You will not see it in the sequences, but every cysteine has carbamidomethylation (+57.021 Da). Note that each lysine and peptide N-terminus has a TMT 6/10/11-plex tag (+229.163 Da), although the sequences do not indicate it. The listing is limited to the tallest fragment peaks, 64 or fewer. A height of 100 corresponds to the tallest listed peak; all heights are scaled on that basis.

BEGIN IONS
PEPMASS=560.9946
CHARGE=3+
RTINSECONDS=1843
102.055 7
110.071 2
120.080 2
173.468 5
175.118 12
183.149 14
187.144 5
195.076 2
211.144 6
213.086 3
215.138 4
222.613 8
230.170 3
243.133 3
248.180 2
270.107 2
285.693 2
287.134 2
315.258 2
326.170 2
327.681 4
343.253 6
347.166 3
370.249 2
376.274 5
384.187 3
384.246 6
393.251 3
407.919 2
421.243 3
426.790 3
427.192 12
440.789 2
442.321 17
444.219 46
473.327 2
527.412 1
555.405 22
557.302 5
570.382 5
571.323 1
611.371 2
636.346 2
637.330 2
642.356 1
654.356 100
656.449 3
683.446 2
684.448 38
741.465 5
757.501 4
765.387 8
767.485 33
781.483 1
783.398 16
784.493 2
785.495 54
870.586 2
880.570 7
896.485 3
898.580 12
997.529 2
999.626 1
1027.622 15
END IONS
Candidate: LVLETLEPLPGDR
Assignment confidence: confident
Not ruled out: nothing close
Molecular formula: C73[13C]4H130N17[15N]O23
Monoisotopic mass: 1679.9661 Da
Share of listed intensity explained: 87%
Bond coverage: 11 of 12
From protein: Prefoldin subunit 2 (CTHT_0053930, G0SBK7)
Protein positions: 44-56
Measured neutral mass: 1679.962 Da
Matched peaks: y6 at 654.356 | b5 at 785.495 | y4 at 444.219 | b4 at 684.448 | b5-H2O at 767.485 | b3 at 555.405 | b2 at 442.321 | y7 at 783.398 | b7 at 1027.622 | int PL-CO at 183.149 | y4-NH3 at 427.192 | y1 at 175.118 | b6 at 898.580 | y7-H2O at 765.387 | y4++ at 222.613 | b6-H2O at 880.570 | immonium E at 102.055 | b1 at 343.253 | int PL at 211.144 | y5 at 557.302 | int TL-CO at 187.144 | y6++ at 327.681 | int TL at 215.138 | a5 at 757.501 | int LE at 243.133 | intact tag at 230.170 | y8 at 896.485 | a4 at 656.449 | y3 at 347.166 | a6 at 870.586 | int PGD at 270.107 | y6-NH3 at 637.330 | a1 at 315.258 | y9 at 997.529 | y6-H2O at 636.346 | a3 at 527.412 | a7 at 999.626

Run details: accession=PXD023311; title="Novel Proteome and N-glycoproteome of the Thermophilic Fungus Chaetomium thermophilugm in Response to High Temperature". Source organism: Thermochaetoides thermophila. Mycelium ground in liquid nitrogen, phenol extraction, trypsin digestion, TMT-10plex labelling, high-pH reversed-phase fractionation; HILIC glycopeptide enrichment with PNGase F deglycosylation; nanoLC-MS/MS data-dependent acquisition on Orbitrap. Conditions of this sample: strain: CGMCC 3.17990; material: mycelium; medium: CCM medium; time: 3 days growth; temperature: 30, 50 and 55 °C mixed in one TMT set; fraction: 16. enzyme=trypsin. Acquisition details: instrument Q Exactive Plus, fragmentation HCD.